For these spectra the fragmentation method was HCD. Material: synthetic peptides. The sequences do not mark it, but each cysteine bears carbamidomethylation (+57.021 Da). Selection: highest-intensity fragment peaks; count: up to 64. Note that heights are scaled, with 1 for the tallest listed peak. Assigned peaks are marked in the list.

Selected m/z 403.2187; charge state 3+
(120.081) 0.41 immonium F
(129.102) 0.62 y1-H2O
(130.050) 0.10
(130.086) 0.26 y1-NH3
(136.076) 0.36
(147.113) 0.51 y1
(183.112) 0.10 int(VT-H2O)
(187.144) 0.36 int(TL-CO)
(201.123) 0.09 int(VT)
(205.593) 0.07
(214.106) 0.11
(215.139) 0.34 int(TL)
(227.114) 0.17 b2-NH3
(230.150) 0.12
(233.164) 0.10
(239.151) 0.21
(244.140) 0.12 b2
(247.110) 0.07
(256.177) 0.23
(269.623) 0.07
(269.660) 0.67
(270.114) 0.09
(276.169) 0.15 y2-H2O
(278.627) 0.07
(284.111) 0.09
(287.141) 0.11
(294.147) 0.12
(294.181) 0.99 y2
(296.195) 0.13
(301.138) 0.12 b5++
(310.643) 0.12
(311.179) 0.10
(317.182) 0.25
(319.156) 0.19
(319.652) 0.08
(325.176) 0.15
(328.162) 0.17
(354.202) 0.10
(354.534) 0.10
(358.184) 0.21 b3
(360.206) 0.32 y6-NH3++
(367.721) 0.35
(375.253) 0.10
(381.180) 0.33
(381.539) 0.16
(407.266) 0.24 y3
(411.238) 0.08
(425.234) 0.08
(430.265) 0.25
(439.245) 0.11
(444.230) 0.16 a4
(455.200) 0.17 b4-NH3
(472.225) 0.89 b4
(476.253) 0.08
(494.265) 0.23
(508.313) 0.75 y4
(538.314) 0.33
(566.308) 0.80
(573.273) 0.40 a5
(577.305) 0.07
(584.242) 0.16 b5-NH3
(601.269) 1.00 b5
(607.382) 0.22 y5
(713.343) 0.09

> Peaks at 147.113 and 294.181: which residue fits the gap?
For a gap of 147.068, the match is phenylalanine (F), with residue mass 147.068.

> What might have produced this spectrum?
#1 SRNNEVTLFK - 99%

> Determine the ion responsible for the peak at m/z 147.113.
The signal at m/z 147.113 corresponds to y1, namely the last residue (K), charge 1+.

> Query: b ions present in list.
b2, b3, b4 and b5.